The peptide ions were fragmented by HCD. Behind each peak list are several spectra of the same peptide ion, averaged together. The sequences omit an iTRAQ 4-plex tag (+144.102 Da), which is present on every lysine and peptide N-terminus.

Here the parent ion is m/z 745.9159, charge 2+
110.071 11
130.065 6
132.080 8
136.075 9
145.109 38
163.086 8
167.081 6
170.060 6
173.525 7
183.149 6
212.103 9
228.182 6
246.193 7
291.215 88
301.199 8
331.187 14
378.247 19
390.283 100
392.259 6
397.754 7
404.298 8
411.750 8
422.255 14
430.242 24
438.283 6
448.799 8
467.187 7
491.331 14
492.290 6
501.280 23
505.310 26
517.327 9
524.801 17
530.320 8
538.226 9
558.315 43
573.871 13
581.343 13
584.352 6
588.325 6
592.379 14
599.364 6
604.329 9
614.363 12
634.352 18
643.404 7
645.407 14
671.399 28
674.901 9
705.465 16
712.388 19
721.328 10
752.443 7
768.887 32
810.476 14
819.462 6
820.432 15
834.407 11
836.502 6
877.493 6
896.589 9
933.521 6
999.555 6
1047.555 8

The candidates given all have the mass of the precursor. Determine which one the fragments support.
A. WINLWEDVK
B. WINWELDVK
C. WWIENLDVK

A, i.e. WINLWEDVK. Matches among the b and y ions: 10 for A, 7 for B and 4 for C.

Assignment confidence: confident, 99%
Ions assigned:
145.109	whole tag
291.215	y1
331.187	b1
390.283	y2
505.310	y3
530.320	a3
558.315	b3
634.352	y4
643.404	a4
671.399	b4
820.432	y5
933.521	y6
1047.555	y7